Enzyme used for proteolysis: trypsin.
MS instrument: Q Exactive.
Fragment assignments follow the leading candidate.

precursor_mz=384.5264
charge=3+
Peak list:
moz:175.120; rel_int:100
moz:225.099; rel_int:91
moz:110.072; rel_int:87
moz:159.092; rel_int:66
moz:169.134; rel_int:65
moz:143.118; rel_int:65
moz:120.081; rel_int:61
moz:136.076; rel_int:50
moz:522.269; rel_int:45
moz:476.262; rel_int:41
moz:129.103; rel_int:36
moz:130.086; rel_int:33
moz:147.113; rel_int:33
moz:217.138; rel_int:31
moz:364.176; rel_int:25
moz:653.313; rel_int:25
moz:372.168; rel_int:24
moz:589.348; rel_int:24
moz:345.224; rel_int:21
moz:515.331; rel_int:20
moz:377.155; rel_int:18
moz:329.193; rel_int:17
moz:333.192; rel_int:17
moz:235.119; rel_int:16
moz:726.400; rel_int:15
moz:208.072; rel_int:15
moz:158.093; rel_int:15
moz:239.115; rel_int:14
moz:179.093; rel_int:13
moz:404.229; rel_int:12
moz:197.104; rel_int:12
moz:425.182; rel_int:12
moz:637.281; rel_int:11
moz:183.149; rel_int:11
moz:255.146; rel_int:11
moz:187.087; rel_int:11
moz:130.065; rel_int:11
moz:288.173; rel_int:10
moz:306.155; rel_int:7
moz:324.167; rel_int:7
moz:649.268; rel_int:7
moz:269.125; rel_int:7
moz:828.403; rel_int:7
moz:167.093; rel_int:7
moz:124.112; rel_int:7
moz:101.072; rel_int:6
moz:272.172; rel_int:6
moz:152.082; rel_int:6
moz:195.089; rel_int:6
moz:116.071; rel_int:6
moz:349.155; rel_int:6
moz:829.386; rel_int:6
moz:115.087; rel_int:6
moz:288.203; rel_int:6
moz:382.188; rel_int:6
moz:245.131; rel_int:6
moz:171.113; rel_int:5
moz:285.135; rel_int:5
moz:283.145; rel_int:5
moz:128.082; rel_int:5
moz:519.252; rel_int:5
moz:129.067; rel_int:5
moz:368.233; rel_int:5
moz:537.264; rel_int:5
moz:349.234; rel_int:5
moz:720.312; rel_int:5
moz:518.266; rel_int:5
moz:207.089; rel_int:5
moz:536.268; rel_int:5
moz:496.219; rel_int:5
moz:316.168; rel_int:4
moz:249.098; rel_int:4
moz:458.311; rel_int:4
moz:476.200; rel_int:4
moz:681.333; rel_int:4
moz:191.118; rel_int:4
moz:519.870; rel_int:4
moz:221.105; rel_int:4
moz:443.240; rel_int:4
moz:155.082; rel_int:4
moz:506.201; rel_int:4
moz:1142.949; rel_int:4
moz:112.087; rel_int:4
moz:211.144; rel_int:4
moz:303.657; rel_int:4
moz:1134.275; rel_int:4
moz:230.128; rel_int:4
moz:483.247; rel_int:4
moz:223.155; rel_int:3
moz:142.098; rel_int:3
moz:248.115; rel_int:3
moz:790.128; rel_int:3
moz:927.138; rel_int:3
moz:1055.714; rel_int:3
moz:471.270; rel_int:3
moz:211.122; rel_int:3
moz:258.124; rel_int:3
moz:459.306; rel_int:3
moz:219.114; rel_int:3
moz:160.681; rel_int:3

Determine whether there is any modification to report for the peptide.
Modifications to report: none.

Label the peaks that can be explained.
147.11 (y1 +K), 333.19 (y2 +W), 404.23 (y3 +A), 518.27 (y4 +N), 681.33 (y5 +Y), 828.40 (y6 +F), 324.17 (b3 +VSH), 129.10 (y1-H2O), 130.09 (y1-NH3), 316.17 (y2-NH3), 306.16 (b3-H2O), 372.17 (SHF internal), 425.18 (FYN internal), 496.22 (FYNA internal), 110.07 (immonium H), 120.08 (immonium F), 136.08 (immonium Y), 159.09 (immonium W)

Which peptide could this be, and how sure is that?
VSHFYNAWK 99%

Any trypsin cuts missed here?
No.

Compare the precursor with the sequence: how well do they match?
Calc. m/z 384.5259, error +1.2 ppm.